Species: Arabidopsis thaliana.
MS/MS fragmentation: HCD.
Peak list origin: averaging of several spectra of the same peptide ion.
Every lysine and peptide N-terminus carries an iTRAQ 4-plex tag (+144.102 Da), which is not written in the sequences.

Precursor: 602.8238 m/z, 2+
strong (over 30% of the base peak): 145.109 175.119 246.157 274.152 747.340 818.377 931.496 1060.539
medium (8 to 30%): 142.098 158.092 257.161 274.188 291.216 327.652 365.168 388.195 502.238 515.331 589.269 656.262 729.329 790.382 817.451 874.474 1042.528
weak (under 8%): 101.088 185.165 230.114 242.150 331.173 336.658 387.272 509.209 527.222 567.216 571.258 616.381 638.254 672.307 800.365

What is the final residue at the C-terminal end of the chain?
It is arginine (R).

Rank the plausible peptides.
1. EGGGGSTGAIVR, confident

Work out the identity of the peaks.
175.119: y1; 274.188: y2; 387.272: y3; 515.331: y5; 616.381: y6; 817.451: y9; 874.474: y10; 274.152: b1; 331.173: b2; 388.195: b3; 502.238: b5; 589.269: b6; 747.340: b8; 818.377: b9; 158.092: y1-NH3; 257.161: y2-NH3; 571.258: b6-H2O; 672.307: b7-H2O; 729.329: b8-H2O; 800.365: b9-H2O; 246.157: a1; 790.382: a9; 230.114: TGA internal; 242.150: GAI internal; 145.109: cleaved tag

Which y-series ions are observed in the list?
y1, y2, y3, y5, y6, y9 and y10.

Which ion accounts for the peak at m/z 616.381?
The peak at m/z 616.381 is the ion y6, which here means the last 6 residues (TGAIVR), charge 1+.

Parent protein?
Large ribosomal subunit protein uL5c (RPL5, O04603), residues 234 to 245.